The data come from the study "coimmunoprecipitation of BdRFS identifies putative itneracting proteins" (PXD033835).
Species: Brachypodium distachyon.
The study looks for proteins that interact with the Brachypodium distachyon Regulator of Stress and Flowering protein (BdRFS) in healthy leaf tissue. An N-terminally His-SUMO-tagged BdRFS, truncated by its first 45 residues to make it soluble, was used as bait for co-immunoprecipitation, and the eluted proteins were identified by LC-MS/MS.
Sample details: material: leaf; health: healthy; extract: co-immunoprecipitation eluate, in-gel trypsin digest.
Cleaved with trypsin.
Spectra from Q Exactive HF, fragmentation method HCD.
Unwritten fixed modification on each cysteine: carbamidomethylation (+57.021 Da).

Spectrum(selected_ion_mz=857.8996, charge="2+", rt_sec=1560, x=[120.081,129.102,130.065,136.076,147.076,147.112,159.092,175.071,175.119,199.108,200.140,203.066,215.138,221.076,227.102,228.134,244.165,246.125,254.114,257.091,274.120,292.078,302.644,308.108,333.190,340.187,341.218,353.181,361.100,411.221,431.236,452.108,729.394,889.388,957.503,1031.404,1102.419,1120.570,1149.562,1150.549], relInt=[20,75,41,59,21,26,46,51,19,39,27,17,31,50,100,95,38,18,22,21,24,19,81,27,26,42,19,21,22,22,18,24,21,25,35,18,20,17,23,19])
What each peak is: 136.076 immonium Y; 200.140 a2; 203.066 y2-H2O; 221.076 y2; 228.134 b2; 308.108 y3; 341.218 b3; 729.394 b6; 957.503 b8; 1120.570 b9
Match: LNIKEMLDYGTESSD - 99%
Precursor mass error: +4.6 ppm; Share of listed intensity explained: 27%; Bond coverage: 7 of 14; Protein's organism: Brachypodium distachyon; Neutral mass: 1713.785 Da